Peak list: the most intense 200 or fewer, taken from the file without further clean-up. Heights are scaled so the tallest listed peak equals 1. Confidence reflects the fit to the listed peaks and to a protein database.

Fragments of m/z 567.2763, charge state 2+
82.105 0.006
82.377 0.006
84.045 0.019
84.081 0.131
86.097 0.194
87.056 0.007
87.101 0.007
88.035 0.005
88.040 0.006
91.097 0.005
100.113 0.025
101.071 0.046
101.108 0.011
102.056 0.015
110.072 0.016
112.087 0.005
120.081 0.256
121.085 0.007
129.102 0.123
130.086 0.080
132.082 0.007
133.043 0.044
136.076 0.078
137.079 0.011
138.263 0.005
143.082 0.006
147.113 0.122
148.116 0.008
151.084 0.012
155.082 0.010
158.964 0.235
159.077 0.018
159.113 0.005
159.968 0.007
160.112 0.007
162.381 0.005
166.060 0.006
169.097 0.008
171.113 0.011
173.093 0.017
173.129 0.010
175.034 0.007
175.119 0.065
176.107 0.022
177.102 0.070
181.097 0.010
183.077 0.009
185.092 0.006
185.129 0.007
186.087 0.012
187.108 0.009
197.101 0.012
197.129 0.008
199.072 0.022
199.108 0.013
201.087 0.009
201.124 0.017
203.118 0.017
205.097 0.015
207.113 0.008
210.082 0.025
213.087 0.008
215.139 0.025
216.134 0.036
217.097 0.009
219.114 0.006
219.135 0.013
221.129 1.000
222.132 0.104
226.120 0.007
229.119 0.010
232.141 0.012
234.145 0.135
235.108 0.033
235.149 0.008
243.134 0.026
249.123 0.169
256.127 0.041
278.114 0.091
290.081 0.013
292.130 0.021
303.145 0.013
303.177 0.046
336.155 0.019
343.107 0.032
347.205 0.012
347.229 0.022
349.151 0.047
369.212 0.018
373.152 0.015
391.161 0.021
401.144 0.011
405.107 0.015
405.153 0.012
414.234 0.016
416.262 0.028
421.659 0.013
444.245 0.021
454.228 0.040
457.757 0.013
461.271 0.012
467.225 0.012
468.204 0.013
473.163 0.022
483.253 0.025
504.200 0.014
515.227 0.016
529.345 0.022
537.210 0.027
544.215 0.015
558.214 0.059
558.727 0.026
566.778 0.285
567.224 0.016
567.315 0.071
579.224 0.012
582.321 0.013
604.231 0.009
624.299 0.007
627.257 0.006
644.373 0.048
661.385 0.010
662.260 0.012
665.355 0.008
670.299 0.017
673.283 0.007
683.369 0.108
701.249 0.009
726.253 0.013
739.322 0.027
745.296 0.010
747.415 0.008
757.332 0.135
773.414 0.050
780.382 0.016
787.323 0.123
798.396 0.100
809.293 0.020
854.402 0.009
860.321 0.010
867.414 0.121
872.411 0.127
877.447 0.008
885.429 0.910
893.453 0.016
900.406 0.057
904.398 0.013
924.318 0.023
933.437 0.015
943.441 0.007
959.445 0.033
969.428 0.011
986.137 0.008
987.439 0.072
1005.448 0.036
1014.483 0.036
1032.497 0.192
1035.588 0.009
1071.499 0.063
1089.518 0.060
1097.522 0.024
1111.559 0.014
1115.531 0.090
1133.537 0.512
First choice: TFSDTVNISK + a sodium ion in place of a proton (+21.982 Da) (site open) (prob. 90%)
Protein: Putative adhesin (NCAV_1344, A0A2K5AS86)
Position in protein: 314-323
Organism: Candidatus Nitrosocaldus
Identified fragments: 147.113 = y1, 234.145 = y2, 347.229 = y3, 461.271 = y4, 661.385 = y6, 798.396 = y7, 885.429 = y8, 1032.497 = y9, 249.123 = b2, 336.155 = b3, 473.163 = b4, 673.283 = b6, 787.323 = b7, 900.406 = b8, 987.439 = b9, 129.102 = y1-H2O, 130.086 = y1-NH3, 216.134 = y2-H2O, 444.245 = y4-NH3, 780.382 = y7-H2O, 867.414 = y8-H2O, 1014.483 = y9-H2O, 969.428 = b9-H2O, 221.129 = a2, 872.411 = a8, 959.445 = a9, 1133.537 = precursor, 173.129 = int. TV-CO, 201.124 = int. TV, 207.113 = int. FS-CO, 217.097 = int. FS-H2O, 235.108 = int. FS, 414.234 = int. VNIS, 84.081 = imm. K-NH3, 86.097 = imm. L/I, 87.056 = imm. N, 101.108 = imm. K, 120.081 = imm. F, 87.101 = imm. L/I iso1, 121.085 = imm. F iso1, 148.116 = y1 iso1, 222.132 = a2 iso1, 235.149 = y2 iso1

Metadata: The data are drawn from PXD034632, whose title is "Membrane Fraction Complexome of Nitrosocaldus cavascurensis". Sample origin: Candidatus Nitrosocaldus cavascurensis. Experimental condition: material: cell membrane fraction; medium: freshwater medium with 1 mM ammonium chloride and 1 mM pyruvate; setting: bioreactor batch culture at 68 °C, pH 7.0; extract: n-dodecyl-beta-D-maltoside solubilized membrane proteins, blue-native PAGE gel bands. Proteolysis: trypsin. Measured on Q Exactive HF. Processing: isotope clusters collapsed and converted to charge 1; other peaks left as measured.